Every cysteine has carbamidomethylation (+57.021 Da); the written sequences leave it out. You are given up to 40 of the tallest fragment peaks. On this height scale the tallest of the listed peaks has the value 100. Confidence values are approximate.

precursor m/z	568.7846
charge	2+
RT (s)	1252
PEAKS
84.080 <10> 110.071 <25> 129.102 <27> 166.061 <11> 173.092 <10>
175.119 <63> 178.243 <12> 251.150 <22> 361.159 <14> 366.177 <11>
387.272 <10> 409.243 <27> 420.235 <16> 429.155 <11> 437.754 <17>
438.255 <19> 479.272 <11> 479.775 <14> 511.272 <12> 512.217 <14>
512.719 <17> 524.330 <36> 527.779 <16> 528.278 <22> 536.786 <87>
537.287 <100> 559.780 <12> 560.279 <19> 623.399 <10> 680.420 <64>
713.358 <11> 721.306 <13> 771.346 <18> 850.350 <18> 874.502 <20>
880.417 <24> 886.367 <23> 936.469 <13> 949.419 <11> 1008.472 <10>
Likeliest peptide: DM(+15.99)GHGVHLVR
Confidence: 99%
Modified residues: oxidation on M2
Mass error: -0.9 ppm
Intensity explained: 57%
Cleavages seen: 8 of 9
Peak annotations:
110.071,immonium H
175.119,y1
387.272,y3
409.243,y7^2
437.754,y8^2
438.255,y8^2 isotope
479.272,y9-CH4SO^2
511.272,y9^2
524.330,y4
536.786,precursor-CH4SO^2
537.287,precursor-CH4SO^2 isotope
559.780,precursor-H2O^2
623.399,y5
680.420,y6
874.502,y8

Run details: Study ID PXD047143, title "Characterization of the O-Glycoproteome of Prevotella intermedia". Organism of origin: Prevotella intermedia ATCC 25611 = DSM 20706. Experimental condition: strain: ATCC 25611. Digestion enzyme: trypsin. Tandem mass spectra were obtained on Orbitrap Fusion Lumos by means of HCD fragmentation.